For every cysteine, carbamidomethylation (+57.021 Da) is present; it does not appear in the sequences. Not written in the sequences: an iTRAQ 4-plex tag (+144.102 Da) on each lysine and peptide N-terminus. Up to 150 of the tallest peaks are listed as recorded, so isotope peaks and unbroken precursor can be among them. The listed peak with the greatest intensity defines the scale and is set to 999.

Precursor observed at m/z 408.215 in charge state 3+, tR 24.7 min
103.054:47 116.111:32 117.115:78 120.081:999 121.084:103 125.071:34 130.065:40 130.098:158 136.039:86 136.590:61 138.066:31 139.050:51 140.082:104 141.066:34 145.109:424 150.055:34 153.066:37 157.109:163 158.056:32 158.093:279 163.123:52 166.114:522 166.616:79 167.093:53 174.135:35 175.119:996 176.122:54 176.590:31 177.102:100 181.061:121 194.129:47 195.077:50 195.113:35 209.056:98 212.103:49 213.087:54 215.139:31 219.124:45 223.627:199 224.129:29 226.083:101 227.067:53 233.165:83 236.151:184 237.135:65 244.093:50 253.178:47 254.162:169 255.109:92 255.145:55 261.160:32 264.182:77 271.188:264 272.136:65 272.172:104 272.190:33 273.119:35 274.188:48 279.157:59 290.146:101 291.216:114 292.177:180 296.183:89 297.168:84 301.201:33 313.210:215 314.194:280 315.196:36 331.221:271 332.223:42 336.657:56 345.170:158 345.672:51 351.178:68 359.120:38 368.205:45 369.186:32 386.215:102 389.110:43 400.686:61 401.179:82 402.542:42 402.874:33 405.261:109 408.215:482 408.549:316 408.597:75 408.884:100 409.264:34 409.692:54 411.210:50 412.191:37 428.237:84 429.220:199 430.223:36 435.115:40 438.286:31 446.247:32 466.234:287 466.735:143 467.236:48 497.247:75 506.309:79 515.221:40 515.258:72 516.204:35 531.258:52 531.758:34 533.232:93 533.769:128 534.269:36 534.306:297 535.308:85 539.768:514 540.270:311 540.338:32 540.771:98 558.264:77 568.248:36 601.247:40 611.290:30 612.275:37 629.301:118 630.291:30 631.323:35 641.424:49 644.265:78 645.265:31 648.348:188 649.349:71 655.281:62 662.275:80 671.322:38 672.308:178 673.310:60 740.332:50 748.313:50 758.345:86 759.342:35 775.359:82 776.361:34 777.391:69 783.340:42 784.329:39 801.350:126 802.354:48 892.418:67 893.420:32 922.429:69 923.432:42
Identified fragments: y1 (175.119), y2 (331.221), y2++ (166.114), y3 (446.247), y3++ (223.627), y5++ (345.170), y7++ (466.234), b1 (292.177), b2 (405.261), b3 (534.306), b4 (648.348), b5 (777.391), b6 (892.418), y1-H2O (157.109), y1-NH3 (158.093), y2-H2O (313.210), y2-NH3 (314.194), y3-H2O (428.237), y3-NH3 (429.220), y4-NH3 (558.264), y5-H2O (671.322), y5-NH3 (672.308), y5-NH3++ (336.657), y6-NH3 (801.350), y6-H2O++ (400.686), y6-NH3++ (401.179), b4-NH3 (631.323), a1 (264.182), a3 (506.309), precursor-NH3+++ (402.542), precursor+++ (408.215), internal EN-H2O (226.083), internal EN (244.093), internal DR (272.136), internal NED (359.120), internal NEDR (515.221), immonium F (120.081), cleaved tag (145.109), reporter ion (116.111), reporter ion (117.115), immonium F isotope (121.084), y2++ isotope (166.616), y1 isotope (176.122), y3++ isotope (224.129), y2-NH3 isotope (315.196), y2 isotope (332.223), y5++ isotope (345.672), precursor-NH3+++ isotope (402.874), precursor+++ isotope (408.549), precursor+++ 2nd isotope (408.884), y3-NH3 isotope (430.223), y7++ isotope (466.735), y7++ 2nd isotope (467.236), b3 isotope (535.308), b4 isotope (649.349), y5-NH3 isotope (673.310), y6-NH3 isotope (802.354), b6 isotope (893.420)
Call: FLENEDRR
Match confidence: 99%
Formula: C49[13C]3H83N16[15N]O17
Monoisotopic mass: 1221.6224 Da
Share of listed intensity explained: 58%
Bond coverage: 7 of 7
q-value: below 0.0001
Neutral mass: 1221.623 Da
Stretches of unproven order: none

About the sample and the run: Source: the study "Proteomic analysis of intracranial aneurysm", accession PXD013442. The sample was taken from Homo sapiens. The sample: material: brain vessel tissue; groups in itraq mix: control and three intracranial aneurysm subgroups (pooled). Proteolysis was carried out with trypsin. Mass spectrometer: LTQ Orbitrap. Fragmentation method: HCD.